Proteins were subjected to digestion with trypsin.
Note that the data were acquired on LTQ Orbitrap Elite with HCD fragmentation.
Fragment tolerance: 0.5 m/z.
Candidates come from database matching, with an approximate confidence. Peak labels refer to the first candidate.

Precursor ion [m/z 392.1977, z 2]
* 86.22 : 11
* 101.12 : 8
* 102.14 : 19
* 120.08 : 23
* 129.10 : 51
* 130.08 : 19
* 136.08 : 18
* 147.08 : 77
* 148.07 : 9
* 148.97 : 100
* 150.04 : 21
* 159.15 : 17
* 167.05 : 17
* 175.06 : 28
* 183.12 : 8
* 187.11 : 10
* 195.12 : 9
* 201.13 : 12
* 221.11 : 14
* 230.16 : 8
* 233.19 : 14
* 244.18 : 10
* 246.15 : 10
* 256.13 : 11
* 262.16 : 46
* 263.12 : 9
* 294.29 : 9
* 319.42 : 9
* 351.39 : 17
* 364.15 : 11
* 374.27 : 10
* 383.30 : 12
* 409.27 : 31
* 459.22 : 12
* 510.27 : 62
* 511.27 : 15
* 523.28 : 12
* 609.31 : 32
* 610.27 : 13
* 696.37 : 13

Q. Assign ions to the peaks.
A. y2+ (262.16) | y3+ (409.27) | y4+ (510.27) | y5+ (609.31) | y6+ (696.37) | b2+ (175.06) | y1-H2O+ (129.10) | y2-H2O+ (244.18) | b3-H2O+ (256.13) | a3+ (246.15) | y1+ or a2+ (147.08) | precursor-H2O++ (383.30) | imm(F) (120.08) | y4+ isotope (511.27) | y5+ isotope (610.27)

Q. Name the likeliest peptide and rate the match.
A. SSVTFDK (near certain, 99%)

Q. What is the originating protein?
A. Large ribosomal subunit protein bL21 (rplU, B8I176, Ruminiclostridium cellulolyticum), residues 31 to 37.

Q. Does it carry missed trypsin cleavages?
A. Zero missed sites.

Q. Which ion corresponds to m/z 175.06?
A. The signal at m/z 175.06 corresponds to b2+, namely the first 2 residues (SS), charge 1+.

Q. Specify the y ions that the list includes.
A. y2, y3, y4, y5 and y6.